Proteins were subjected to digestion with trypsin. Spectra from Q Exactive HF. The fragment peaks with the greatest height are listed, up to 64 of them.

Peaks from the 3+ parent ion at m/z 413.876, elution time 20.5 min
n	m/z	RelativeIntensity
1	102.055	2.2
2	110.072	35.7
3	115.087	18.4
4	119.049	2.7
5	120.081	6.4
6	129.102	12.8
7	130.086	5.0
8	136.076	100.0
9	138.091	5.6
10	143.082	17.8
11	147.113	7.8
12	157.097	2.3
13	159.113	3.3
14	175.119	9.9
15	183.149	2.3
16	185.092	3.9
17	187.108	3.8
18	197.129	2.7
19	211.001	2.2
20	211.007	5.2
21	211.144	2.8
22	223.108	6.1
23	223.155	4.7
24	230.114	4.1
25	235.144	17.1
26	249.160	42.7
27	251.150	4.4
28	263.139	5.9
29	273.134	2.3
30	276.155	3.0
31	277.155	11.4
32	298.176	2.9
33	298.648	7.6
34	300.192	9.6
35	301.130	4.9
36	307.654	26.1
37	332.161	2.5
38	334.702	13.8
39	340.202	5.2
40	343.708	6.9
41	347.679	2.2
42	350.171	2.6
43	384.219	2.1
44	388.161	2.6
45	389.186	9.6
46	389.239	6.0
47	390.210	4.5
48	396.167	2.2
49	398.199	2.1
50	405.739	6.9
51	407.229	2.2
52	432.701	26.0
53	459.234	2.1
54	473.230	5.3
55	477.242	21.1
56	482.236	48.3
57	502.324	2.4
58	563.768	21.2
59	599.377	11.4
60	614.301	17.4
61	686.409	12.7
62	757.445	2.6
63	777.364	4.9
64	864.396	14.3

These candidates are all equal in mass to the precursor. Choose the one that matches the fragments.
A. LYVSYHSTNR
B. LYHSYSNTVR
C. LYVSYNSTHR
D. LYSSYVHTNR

A: LYVSYHSTNR.

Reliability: 0.99
Fragment matches: 175.119 -> y1 +R | 390.210 -> y3 +TN | 477.242 -> y4 +S | 614.301 -> y5 +H | 307.654 -> y5++ | 777.364 -> y6 +Y | 389.186 -> y6++ | 864.396 -> y7 +S | 432.701 -> y7++ | 482.236 -> y8++ +V | 563.768 -> y9++ +Y | 277.155 -> b2 +LY | 459.234 -> y4-H2O | 298.648 -> y5-H2O++ | 473.230 -> y8-H2O++ | 249.160 -> a2 | 159.113 -> int VS-CO | 187.108 -> int VS | 235.144 -> int YV-CO | 263.139 -> int YV | 273.134 -> int YH-CO | 301.130 -> int YH | 332.161 -> int YVS-H2O | 350.171 -> int YVS | 388.161 -> int SYH | 110.072 -> Imm-H | 136.076 -> Imm-Y